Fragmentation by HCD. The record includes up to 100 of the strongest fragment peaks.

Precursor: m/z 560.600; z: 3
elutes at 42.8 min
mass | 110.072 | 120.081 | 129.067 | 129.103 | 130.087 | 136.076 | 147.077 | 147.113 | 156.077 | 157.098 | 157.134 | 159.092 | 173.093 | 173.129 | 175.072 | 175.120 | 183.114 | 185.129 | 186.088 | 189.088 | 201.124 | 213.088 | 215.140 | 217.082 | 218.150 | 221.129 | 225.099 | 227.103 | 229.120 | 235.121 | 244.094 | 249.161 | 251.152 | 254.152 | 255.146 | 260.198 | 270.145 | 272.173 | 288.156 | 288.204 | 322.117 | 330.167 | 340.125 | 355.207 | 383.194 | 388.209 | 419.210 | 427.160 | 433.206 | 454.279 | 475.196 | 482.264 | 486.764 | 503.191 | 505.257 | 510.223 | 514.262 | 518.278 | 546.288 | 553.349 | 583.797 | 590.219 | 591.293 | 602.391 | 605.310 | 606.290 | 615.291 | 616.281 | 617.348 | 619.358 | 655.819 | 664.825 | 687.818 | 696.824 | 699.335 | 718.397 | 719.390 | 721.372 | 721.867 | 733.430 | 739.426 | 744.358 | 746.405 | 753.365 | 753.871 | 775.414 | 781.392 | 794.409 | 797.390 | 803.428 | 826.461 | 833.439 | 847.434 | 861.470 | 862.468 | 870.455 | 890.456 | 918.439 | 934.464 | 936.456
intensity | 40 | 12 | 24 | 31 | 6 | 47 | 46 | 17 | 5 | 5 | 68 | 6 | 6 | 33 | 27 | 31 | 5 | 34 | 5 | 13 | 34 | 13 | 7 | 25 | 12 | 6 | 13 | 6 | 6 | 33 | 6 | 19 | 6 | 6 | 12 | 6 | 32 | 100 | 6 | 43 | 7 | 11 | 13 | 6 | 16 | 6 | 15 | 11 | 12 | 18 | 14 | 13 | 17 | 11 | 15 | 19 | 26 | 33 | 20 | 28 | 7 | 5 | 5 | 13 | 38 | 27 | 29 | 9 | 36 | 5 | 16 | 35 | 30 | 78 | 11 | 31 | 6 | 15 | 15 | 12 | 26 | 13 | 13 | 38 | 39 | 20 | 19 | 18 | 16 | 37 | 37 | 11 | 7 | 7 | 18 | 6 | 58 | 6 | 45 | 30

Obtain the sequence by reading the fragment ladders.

Charge 3+ and m/z 560.600 put the neutral mass of the precursor at 1678.778 Da.

y series, read from the C-terminus, starting from water plus a proton (19.018):
y1 175.120: +156.102 = R
y2 272.173: +97.053 = P
y3 419.210: +147.037 = M(+15.99)
y4 518.278: +99.068 = V
y5 617.348: +99.070 = V
y6 803.428: +186.080 = W
y7 890.456: +87.028 = S
Last y -> MH+ (whole peptide): 789.33 = a gap, not read here

b ladder as read from the N-terminus, with a proton (1.007) as the base:
b2 175.072: +174.065 = maybe S + S
b3 288.156: +113.084 = L/I

Across the two ladders, b 288.156 to the complement of y 890.456: 502.18 = a gap, not read here

What the steps support is [174.065 Da]L[502.18 Da]SWVVM(ox)PR; they leave the rest open. L is written for L/I.

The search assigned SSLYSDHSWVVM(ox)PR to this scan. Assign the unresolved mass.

Gap 174.065 -> SS (174.064)
Gap 502.18 -> YSDH (502.181)
Calculated mass 1678.777 Da; observed 1678.778 Da.

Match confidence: 90%
Marked peaks: imm. H at 110.07 | imm. Y at 136.08 | a2 at 147.08 | imm. W at 159.09 | b2 at 175.07 | y1 at 175.12 | y2-NH3 at 255.15 | b3-H2O at 270.15 | y2 at 272.17 | b3 at 288.16 | internal-SDH-H2O at 322.12 | internal-SDH at 340.13 | y3-CH4SO at 355.21 | y3 at 419.21 | internal-SDHS at 427.16 | b4-H2O at 433.21 | y4-CH4SO at 454.28 | y8-CH4SO²⁺ at 482.26 | internal-YSDH at 503.19 | y8-H2O²⁺ at 505.26 | y8²⁺ at 514.26 | y4 at 518.28 | y5-CH4SO at 553.35 | y10-H2O²⁺ at 606.29 | y10²⁺ at 615.29 | y5 at 617.35 | y11-CH4SO²⁺ at 664.83 | y11-H2O²⁺ at 687.82 | y11²⁺ at 696.82 | y12-CH4SO²⁺ at 721.37 | y12-CH4SO²⁺ 13C at 721.87 | y6-CH4SO at 739.43 | y12-H2O²⁺ at 744.36 | y12²⁺ at 753.37 | y12²⁺ 13C at 753.87 | y6 at 803.43 | y7-CH4SO at 826.46 | y7 at 890.46